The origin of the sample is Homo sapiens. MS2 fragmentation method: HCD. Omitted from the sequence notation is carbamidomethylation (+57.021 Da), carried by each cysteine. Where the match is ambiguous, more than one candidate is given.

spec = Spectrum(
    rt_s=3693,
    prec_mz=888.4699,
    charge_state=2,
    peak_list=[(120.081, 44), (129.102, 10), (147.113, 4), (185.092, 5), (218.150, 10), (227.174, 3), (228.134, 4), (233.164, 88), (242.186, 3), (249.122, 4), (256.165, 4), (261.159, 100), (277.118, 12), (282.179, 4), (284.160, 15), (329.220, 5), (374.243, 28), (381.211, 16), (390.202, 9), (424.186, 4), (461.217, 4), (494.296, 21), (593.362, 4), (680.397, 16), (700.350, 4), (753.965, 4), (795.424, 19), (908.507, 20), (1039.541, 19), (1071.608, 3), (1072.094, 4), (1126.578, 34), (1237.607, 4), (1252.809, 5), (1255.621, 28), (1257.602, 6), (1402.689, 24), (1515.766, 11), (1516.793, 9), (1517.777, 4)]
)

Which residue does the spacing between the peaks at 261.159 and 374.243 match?
The gap equals 113.084 and corresponds to leucine or isoleucine (L/I), which has a residue mass of 113.084.

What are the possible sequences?
FLLFESMLDSVLYAK
Conf.: 99%

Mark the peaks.
m/z 261.16: b_2
m/z 233.16: a_2
m/z 120.08: immonium F
m/z 1126.58: y_10
m/z 1255.62: y_11
m/z 374.24: b_3
m/z 1402.69: y_12
m/z 494.30: y_4
m/z 908.51: y_8
m/z 1039.54: y_9
m/z 795.42: y_7
m/z 381.21: y_3
m/z 680.40: y_6
m/z 277.12: FE internal
m/z 1515.77: y_13
m/z 129.10: y_1-H2O
m/z 218.15: y_2
m/z 390.20: LFE internal
m/z 593.36: y_5
m/z 249.12: FE-CO internal
m/z 1237.61: y_11-H2O
m/z 147.11: y_1
m/z 227.17: LL internal

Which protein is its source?
Protein arginine N-methyltransferase 3 (PRMT3, O60678), residues 334 to 348.

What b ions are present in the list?
b2 and b3.

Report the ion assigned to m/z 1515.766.
At m/z 1515.766 the ion is y_13, which denotes the last 13 residues (LFESMLDSVLYAK), charge 1+.

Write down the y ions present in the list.
y1, y2, y3, y4, y5, y6, y7, y8, y9, y10, y11, y12 and y13.